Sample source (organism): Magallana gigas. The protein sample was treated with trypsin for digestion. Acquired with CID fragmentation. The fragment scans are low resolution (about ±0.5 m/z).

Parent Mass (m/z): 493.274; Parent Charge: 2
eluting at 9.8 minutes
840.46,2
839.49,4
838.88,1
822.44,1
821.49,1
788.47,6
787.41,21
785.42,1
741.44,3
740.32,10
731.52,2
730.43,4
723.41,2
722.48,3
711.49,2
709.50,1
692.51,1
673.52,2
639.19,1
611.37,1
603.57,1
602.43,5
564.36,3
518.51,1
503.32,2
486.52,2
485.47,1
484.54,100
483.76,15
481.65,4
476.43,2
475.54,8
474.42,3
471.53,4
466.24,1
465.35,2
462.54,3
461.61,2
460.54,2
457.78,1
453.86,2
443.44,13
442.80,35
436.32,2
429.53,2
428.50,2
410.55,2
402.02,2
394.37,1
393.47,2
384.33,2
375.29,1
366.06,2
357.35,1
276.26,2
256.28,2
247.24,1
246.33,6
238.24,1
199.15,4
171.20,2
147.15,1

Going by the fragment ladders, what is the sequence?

The precursor m/z of 493.274 at charge 2+ translates to a neutral mass of 984.533 Da.

In the y series, reading runs from the C-terminus and begins at water plus a proton (19.018):
y2 246.33: +227.31 = a gap, perhaps A + R, or K/Q + V, or L/I + N
y4 503.32: +256.99 = a gap, perhaps A + W, or E + K/Q, or R + T
y5 602.43: +99.11 = V
y6 673.52: +71.09 = A
y7 730.43: +56.91 = G
y8 787.41: +56.98 = G
Interval from the last y ion to the full peptide (MH+): 198.13 = a gap, perhaps P + T, or V + V

b ions read from the N-terminal end; the starting point is a proton (1.007):
b2 199.15: +198.14 = a gap, perhaps P + T, or V + V
b? 384.33: +185.18 = a gap, perhaps A + N, or G + K/Q
b? 740.32: +355.99 = a stretch of undetermined residues
b? 839.49: +99.17 = V
MH+ - H2O - last b ion: 128.04 = K/Q

Putting the steps together: <198.14>GGAV<256.99>V(K/Q). This is not a full sequence.

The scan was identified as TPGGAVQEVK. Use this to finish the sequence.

198.14 = TP (calculated 198.100)
256.99 = QE (calculated 257.101)
Peptide mass: 984.524 Da (calculated).

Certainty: 0.90
Peak identities:
y2+	246.33
y4+	503.32
y5+	602.43
y6+	673.52
y7+	730.43
y8+	787.41
y9++	442.80
b2+	199.15
b5+	384.33
b8+	740.32
b9+	839.49
b8-H2O+	722.48
a2+	171.20
parent-H2O++	484.54
y5+ isotope	603.57
y7+ isotope	731.52
b8+ isotope	741.44
y8+ isotope	788.47
b9+ isotope	840.46